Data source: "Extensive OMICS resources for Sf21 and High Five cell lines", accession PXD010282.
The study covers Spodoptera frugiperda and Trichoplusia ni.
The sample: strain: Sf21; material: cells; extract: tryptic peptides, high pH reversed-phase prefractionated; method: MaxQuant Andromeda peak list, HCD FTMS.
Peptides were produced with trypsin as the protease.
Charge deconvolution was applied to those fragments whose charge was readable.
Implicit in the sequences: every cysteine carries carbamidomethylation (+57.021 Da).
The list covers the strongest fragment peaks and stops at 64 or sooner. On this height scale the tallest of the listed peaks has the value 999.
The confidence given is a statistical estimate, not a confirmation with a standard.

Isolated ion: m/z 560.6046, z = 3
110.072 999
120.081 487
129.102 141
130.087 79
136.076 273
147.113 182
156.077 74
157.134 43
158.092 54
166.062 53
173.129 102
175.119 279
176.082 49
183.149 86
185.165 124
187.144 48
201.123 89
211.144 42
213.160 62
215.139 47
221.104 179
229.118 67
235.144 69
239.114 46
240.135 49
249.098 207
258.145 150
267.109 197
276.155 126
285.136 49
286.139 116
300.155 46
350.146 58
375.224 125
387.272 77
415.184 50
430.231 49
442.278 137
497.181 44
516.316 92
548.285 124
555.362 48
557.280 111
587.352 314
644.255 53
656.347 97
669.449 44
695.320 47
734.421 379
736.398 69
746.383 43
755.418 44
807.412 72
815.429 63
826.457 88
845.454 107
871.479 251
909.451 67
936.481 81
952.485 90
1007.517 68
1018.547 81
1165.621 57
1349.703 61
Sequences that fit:
1. EHTM[+15.9949]FFHFAEVLR (0.99)
Modified residues: oxidation on M4 | Chemical formula: C78H110N20O20S | Explained intensity: 54% | Bond coverage: 9 of 12 | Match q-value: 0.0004 | Observed mass: 1678.792 Da | Residues whose order the peaks leave open: E1-H2, T3-M4, V11-L12
Fragment matches:
  175.119 y1+
  387.272 y3+
  516.316 y4+
  587.352 y5+
  734.421 y6+
  871.479 y7+
  1018.547 y8+
  1165.621 y9+
  267.109 b2+
  158.092 y1-NH3+
  1349.703 y11-CH4SO+
  249.098 b2-H2O+
  350.146 b3-H2O+
  497.181 b4-H2O+
  644.255 b5-H2O+
  239.114 a2+
  185.165 internal VL-CO
  201.123 internal EV-CO
  213.160 internal VL
  229.118 internal EV
  285.136 internal FH
  300.155 internal AEV
  110.072 imm. H
  120.081 imm. F